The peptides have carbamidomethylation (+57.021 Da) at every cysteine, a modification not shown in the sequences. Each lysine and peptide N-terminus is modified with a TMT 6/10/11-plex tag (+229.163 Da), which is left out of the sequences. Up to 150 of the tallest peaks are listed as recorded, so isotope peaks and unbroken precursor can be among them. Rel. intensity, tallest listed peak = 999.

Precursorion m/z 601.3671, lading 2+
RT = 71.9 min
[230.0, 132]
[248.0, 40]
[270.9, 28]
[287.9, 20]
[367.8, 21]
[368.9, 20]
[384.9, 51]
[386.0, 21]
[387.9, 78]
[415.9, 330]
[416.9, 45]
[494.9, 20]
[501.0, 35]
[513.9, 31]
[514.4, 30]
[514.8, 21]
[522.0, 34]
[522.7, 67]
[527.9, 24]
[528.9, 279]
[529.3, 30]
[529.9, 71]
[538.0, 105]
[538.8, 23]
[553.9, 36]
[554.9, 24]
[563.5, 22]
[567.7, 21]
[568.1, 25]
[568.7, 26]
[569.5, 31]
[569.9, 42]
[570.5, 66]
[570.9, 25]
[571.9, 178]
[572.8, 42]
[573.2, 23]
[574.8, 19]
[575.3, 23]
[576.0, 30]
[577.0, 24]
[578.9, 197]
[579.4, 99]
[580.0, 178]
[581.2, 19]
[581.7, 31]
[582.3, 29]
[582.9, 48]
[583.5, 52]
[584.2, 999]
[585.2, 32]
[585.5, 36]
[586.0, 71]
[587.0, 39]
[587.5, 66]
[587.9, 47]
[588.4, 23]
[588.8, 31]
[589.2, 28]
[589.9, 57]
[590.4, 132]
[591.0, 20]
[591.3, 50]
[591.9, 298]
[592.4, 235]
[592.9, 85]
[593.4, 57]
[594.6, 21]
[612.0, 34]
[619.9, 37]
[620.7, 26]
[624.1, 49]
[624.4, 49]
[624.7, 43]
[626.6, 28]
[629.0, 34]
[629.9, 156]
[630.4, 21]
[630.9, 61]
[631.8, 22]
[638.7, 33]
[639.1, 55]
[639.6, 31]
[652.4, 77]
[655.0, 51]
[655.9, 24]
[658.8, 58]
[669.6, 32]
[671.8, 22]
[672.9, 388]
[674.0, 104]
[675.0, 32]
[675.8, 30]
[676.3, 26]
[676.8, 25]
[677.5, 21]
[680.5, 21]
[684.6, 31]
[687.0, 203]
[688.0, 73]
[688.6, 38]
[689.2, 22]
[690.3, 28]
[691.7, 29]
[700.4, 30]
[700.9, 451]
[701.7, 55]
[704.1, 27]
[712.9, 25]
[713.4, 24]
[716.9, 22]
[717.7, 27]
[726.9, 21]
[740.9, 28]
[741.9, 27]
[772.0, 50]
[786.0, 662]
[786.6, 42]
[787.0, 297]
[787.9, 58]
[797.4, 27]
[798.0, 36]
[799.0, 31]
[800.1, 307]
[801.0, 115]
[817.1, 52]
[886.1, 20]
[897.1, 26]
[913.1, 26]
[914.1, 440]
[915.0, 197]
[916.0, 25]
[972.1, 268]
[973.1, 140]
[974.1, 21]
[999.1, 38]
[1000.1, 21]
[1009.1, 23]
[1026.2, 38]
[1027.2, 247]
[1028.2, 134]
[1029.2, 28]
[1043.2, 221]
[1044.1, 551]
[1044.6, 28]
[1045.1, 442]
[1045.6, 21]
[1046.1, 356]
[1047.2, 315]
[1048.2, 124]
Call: WLTGLNLR (95%)
Mods: only the fixed ones
Molecular formula: C53[13C]4H93N14[15N]O13
Precursor error: +1.2 ppm
Matched intensity: 33%
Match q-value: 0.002
Protein match: Chondroadherin-like protein (CHADL, Q6NUI6)
Location: 689-696
Measured neutral mass: 1200.720 Da
Residues the ladder does not order: none
Annotated peaks: y2 +LR (287.9), y5 +GLN (571.9), y6 +T (672.9), y7 +L (786.0), b1 +W (415.9), b2 +L (528.9), b3 +T (629.9), b4 +G (687.0), b5 +L (800.1), b6 +N (914.1), b7 +L (1027.2), y6-H2O (655.0), b3-H2O (612.0), b6-NH3 (897.1), prec-H2O^2+ (591.9), b1 isotope (416.9), y5 isotope (572.8), y6-H2O isotope (655.9), y6 isotope (674.0), b4 isotope (688.0), b5 isotope (801.0), b6 isotope (915.0), b7 isotope (1028.2)

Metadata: The material is from Homo sapiens. Recorded for this sample: material: lens capsule; fraction: 40% acetonitrile elution step. Peptides were produced with trypsin as the protease. Fragmentation by CID; spectra measured on Orbitrap Fusion. Fragments were measured at unit resolution, so match them within 0.5 m/z.